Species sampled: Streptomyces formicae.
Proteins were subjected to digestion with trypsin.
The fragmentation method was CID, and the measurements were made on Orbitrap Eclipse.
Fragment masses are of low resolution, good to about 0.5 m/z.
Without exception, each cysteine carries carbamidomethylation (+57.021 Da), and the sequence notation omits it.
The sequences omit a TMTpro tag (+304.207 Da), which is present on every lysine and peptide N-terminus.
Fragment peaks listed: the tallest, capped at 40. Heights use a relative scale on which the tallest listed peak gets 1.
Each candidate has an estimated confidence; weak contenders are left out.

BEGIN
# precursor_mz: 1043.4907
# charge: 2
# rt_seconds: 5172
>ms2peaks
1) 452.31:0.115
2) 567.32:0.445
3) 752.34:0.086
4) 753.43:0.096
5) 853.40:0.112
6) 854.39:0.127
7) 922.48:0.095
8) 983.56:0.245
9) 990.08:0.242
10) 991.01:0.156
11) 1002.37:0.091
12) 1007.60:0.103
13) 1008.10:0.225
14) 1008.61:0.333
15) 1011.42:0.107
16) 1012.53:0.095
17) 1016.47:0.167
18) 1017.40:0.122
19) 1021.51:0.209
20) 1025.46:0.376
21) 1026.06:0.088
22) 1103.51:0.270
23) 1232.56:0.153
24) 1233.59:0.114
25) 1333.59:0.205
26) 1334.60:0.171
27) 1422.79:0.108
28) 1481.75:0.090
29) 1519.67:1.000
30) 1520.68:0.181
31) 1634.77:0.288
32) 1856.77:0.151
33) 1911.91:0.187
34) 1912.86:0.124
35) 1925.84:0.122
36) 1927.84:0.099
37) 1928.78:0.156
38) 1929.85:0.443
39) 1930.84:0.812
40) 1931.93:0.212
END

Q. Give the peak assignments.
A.
mz,ion
452.31,b1
567.32,b2
752.34,y6
753.43,b3
853.40,y7
854.39,b4
983.56,b5
1016.47,y8
1017.40,y8 13C
1103.51,y9
1232.56,y10
1233.59,b7
1333.59,y11
1481.75,b9
1519.67,y12
1520.68,y12 13C
1634.77,y13
1911.91,b13
1912.86,b13 13C

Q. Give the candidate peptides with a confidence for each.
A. FDWTESYTFTEAER
Posterior probability: 99%

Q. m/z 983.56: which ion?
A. The signal at m/z 983.56 corresponds to b5, namely the first 5 residues (FDWTE), charge 1+.

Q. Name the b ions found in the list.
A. b1, b2, b3, b4, b5, b7, b9 and b13.

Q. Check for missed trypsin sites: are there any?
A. No.